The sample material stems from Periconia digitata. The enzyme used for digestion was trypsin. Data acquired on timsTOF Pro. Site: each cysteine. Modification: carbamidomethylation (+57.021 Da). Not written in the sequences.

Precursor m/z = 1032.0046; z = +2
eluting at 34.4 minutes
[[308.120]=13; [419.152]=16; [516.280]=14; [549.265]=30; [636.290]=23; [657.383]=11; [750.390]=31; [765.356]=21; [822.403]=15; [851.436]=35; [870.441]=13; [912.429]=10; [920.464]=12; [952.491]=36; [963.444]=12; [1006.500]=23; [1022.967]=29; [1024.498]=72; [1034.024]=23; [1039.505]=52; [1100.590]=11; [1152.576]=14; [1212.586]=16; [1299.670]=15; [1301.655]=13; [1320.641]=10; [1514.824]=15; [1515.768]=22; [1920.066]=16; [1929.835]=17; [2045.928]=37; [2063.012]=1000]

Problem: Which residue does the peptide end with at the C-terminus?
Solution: Arginine (R)

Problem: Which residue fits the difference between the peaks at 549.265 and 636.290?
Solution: The residue matching the gap of 87.025 is serine (S), residue mass 87.032.

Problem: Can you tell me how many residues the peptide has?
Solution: Peptide length = 19 residues.

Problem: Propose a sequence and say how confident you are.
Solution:
1) SGYLQSQFISTTSFGGLNR, probability 0.99

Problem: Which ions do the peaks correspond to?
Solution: y5 (516.280) | y7 (750.390) | y8 (851.436) | y9 (952.491) | y10 (1039.505) | y12 (1299.670) | b3 (308.120) | b5 (549.265) | b6 (636.290) | b9 (1024.498) | b11 (1212.586) | b9-H2O (1006.500) | precursor (2063.012)

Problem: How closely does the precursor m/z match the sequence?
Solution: m/z (calc) = 1032.0133; error = -8.4 ppm.